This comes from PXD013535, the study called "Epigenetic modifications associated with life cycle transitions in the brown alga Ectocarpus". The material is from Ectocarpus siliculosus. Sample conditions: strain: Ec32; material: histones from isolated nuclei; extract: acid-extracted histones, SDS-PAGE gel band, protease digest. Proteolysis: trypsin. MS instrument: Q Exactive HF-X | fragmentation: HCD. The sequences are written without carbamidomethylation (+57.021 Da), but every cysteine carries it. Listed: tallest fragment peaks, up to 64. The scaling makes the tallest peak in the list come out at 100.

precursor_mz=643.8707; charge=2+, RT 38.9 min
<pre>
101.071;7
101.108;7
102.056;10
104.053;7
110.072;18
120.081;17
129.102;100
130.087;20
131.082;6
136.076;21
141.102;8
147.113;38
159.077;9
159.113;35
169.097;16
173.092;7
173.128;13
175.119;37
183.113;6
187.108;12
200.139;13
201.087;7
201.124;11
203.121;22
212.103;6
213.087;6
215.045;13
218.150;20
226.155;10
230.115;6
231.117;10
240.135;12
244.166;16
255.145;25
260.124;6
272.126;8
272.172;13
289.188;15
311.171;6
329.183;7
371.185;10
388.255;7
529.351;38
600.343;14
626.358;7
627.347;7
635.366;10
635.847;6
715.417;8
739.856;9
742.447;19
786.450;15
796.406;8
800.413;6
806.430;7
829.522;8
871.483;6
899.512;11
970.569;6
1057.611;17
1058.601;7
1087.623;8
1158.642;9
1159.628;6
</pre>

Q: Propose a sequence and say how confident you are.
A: {"KAEEALASVVAAK": "99%"}

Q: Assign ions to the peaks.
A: y1-H2O = 129.10, y1 = 147.11, y2 = 218.15, y1-NH3 = 130.09, y3 = 289.19, b2 = 200.14, y2-NH3 = 201.12, immonium E = 102.06, precursor-NH3 2+ = 635.37, y12 = 1158.64, y9 = 829.52, a1 = 101.11, y4 = 388.26, b3 = 329.18, b2-NH3 = 183.11, b3-H2O = 311.17, b8 = 800.41

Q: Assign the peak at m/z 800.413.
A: m/z 800.413 = b8; the first 8 residues (KAEEALAS), charge 1+.

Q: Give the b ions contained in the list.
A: b2, b3 and b8.

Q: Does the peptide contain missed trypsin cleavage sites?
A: 1 found, after K1.